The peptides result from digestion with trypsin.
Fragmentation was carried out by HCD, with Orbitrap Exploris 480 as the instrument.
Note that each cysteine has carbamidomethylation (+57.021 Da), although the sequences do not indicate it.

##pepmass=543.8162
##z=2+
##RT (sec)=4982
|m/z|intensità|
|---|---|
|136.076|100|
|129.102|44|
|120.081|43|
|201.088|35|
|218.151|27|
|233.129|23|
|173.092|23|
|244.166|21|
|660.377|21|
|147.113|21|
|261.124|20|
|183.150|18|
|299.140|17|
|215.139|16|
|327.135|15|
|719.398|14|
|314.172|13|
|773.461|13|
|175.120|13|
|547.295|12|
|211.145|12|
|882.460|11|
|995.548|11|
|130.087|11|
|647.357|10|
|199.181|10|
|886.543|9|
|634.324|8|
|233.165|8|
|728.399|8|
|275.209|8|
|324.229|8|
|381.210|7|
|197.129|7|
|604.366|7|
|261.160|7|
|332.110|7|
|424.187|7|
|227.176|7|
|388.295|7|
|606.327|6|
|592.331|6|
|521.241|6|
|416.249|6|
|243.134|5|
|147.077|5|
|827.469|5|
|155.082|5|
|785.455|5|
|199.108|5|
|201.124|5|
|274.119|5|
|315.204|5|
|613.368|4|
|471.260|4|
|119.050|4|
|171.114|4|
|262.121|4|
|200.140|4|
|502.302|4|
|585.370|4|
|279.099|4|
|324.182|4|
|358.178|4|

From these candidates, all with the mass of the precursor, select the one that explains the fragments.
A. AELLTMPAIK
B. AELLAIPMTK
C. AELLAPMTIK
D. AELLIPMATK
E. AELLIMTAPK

E, peptide AELLIMTAPK.

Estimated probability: 99%
Fragment assignments: {"147.113": "y1", "244.166": "y2", "315.204": "y3", "416.249": "y4", "547.295": "y5", "660.377": "y6", "773.461": "y7", "886.543": "y8", "201.088": "b2", "314.172": "b3", "129.102": "y1-H2O", "130.087": "y1-NH3", "173.092": "a2"}